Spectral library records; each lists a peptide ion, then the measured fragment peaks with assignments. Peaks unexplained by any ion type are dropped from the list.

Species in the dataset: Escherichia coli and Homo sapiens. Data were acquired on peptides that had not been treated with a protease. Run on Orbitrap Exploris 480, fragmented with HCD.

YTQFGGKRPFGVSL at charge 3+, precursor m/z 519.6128
1164.657 : 9% (y11+),
1017.580 : 11% (y10+),
775.438 : 6% (y7+),
697.386 : 15% (y13++),
646.855 : 7% (y12++),
638.350 : 12% (y12-NH3++),
637.855 : 9% (y12-H2O++),
375.165 : 9% (b3-H2O+),
265.118 : 8% (b2+),
247.107 : 7% (b2-H2O+),
237.123 : 25% (a2+),
230.112 : 12% (internal-TQ),
219.134 : 41% (y2+),
201.123 : 10% (y2-H2O+),
136.076 : 100% (Imm-Y),
132.102 : 34% (y1+),
120.081 : 48% (Imm-F)
Estimated probability: 99%

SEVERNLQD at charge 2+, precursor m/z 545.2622
956.481 : 7% (b8+),
873.443 : 96% (y7+),
856.418 : 33% (y7-NH3+),
828.422 : 58% (b7+),
800.426 : 36% (a7+),
774.375 : 52% (y6+),
757.350 : 22% (y6-NH3+),
715.338 : 44% (b6+),
645.334 : 16% (y5+),
628.304 : 8% (y5-NH3+),
601.294 : 9% (b5+),
316.150 : 8% (b3+),
262.103 : 17% (y2+),
245.076 : 28% (y2-NH3+),
244.093 : 22% (y2-H2O+),
217.082 : 100% (b2+),
189.087 : 95% (a2+),
134.045 : 14% (y1+)
Estimated probability: 99%

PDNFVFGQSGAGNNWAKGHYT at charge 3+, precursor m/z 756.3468
1275.585 : 16% (y12+),
862.423 : 18% (y7+),
774.353 : 19% (y15++),
720.335 : 17% (b6+),
676.342 : 24% (y6+),
605.304 : 16% (y5+),
573.265 : 25% (b5+),
477.208 : 17% (y4+),
474.198 : 41% (b4+),
446.203 : 35% (a4+),
327.129 : 49% (b3+),
213.087 : 32% (b2+),
186.088 : 17% (internal-GQ),
185.092 : 27% (a2+),
159.092 : 28% (Imm-W),
136.076 : 95% (Imm-Y),
120.081 : 100% (Imm-F),
110.071 : 75% (Imm-H)
Estimated probability: 99%

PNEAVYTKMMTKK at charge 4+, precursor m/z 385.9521
867.478 : 15% (y7+),
766.434 : 23% (y6+),
638.337 : 38% (y5+),
620.326 : 8% (y5-H2O+),
515.775 : 36% (y8++),
511.253 : 13% (b5+),
507.293 : 14% (y4+),
434.243 : 29% (y7++),
412.182 : 73% (b4+),
395.154 : 13% (b4-NH3+),
383.721 : 8% (y6++),
341.146 : 55% (b3+),
315.131 : 12% (internal-NEA),
275.209 : 8% (y2+),
230.150 : 21% (internal-TK),
212.103 : 27% (b2+),
171.113 : 8% (internal-AV),
147.113 : 21% (y1+),
136.076 : 85% (Imm-Y),
130.086 : 12% (y1-NH3+),
129.102 : 100% (y1-H2O+)
Estimated probability: 99%

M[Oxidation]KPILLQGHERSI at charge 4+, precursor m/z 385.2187
826.418 : 29% (y7+),
698.358 : 100% (y6+),
641.336 : 20% (y5+),
526.797 : 31% (y9++),
504.277 : 28% (y4+),
486.275 : 49% (b4+),
470.254 : 95% (y8++),
413.712 : 42% (y7++),
405.199 : 74% (y7-NH3++),
404.706 : 49% (y7-H2O++),
321.171 : 21% (y5++),
201.124 : 17% (y2-H2O+),
132.102 : 19% (y1+),
110.071 : 53% (Imm-H)
Estimated probability: 99%